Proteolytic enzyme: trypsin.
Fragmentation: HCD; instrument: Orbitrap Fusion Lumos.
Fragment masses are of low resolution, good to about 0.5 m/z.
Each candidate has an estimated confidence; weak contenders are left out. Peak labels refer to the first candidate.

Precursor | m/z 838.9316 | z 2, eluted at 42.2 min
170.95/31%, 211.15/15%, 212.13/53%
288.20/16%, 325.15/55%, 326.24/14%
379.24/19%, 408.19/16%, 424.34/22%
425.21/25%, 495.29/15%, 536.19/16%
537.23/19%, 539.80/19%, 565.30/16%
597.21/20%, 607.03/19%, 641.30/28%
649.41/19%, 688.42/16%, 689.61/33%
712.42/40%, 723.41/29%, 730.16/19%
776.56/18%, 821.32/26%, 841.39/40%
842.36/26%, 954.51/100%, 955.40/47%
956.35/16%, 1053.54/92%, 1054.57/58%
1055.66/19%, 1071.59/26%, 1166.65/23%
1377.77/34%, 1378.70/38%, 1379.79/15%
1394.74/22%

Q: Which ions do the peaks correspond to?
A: 425.21: y3; 641.30: y5; 712.42: y6; 841.39: y7; 954.51: y8; 1053.54: y9; 1166.65: y10; 1377.77: y12; 689.61: y12++; 170.95: b2; 723.41: b7; 408.19: y3-NH3; 379.24: b4-H2O; 842.36: y7 M+1; 955.40: y8 M+1; 1054.57: y9 M+1

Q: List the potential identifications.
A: GLEPNIVIEATDFMK
Reliability: confident, 99%
Alternatives: -

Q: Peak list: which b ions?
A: b2 and b7.

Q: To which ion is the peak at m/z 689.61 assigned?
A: m/z 689.61 corresponds to y12++, i.e. the last 12 residues (PNIVIEATDFMK), charge 2+.

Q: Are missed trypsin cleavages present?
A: None present.